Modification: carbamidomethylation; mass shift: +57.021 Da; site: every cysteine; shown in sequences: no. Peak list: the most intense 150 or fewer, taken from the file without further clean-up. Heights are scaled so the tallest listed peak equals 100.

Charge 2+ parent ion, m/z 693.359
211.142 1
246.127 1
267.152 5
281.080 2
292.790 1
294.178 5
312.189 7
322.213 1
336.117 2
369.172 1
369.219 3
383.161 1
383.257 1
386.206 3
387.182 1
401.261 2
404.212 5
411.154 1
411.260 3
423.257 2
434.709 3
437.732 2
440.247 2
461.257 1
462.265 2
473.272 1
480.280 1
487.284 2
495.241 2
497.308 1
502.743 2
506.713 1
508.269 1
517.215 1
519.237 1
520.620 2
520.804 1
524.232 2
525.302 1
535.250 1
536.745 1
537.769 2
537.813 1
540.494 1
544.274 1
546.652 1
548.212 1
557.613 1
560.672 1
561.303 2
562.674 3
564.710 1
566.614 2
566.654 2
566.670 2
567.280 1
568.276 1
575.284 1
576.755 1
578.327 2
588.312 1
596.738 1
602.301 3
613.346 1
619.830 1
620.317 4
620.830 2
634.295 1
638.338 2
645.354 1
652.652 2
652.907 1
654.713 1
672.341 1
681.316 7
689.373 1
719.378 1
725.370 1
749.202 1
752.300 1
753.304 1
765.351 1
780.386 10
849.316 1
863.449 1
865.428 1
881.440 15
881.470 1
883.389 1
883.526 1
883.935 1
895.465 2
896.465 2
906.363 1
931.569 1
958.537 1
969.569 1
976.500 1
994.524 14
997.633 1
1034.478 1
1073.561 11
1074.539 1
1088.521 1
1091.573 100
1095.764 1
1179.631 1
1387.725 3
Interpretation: FFPLTVNYQEK (confidence 0.99)
Elemental formula: C67H96N14O18
Monoisotopic mass: 1384.7027 Da
Intensity explained: 59%
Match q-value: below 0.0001
Organism: Caulobacter vibrioides
Precursor neutral mass: 1384.703 Da
Specificity: one end was not made by the enzyme
Stretches of unproven order: Q9-K11
Fragment assignments:
1091.57,y9
881.44,y7
994.52,y8
1073.56,y9-H2O
780.39,y6
681.32,y5
267.15,a2
404.21,y3
386.21,y3-H2O
411.26,int(PLTV)
537.77,y9-NH3^2
387.18,y3-NH3
525.30,int(PLTVN)
588.31,b5-H2O
567.28,y4
211.14,int(PL)
619.83,y10^2
976.50,y8-H2O
1074.54,y9-NH3

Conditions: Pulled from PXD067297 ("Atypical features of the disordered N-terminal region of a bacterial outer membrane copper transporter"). Sample source (organism): Caulobacter vibrioides NA1000. Sample conditions: strain: NA1000; medium: PYE. The proteins underwent trypsin digestion. Recorded on timsTOF Pro.